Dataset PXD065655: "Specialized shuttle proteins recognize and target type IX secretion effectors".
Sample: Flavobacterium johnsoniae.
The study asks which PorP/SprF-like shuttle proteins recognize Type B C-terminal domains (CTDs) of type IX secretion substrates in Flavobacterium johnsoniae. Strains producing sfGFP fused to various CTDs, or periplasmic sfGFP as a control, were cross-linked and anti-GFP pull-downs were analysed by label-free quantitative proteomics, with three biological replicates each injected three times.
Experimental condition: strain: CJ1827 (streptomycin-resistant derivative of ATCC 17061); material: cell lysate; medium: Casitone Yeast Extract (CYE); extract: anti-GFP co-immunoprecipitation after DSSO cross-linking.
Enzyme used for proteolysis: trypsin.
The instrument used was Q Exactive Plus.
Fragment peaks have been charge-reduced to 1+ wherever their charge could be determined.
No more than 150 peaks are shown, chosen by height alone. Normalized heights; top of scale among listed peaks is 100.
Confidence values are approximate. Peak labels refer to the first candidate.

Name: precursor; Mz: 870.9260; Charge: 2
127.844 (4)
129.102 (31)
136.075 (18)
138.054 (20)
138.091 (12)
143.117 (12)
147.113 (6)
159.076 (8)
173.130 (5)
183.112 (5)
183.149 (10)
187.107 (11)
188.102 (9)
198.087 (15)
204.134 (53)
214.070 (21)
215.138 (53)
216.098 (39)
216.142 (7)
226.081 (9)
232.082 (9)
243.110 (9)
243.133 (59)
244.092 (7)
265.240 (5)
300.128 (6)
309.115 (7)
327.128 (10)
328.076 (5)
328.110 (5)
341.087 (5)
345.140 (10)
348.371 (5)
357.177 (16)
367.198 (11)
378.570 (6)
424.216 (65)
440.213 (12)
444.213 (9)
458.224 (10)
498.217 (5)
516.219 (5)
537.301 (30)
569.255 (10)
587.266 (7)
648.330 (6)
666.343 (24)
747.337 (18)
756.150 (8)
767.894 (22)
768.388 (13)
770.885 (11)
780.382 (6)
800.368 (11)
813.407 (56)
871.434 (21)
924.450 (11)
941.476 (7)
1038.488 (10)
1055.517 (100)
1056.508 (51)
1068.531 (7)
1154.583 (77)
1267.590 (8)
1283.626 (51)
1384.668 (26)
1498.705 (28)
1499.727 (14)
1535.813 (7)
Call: unknown
Neutral mass: 1739.837 Da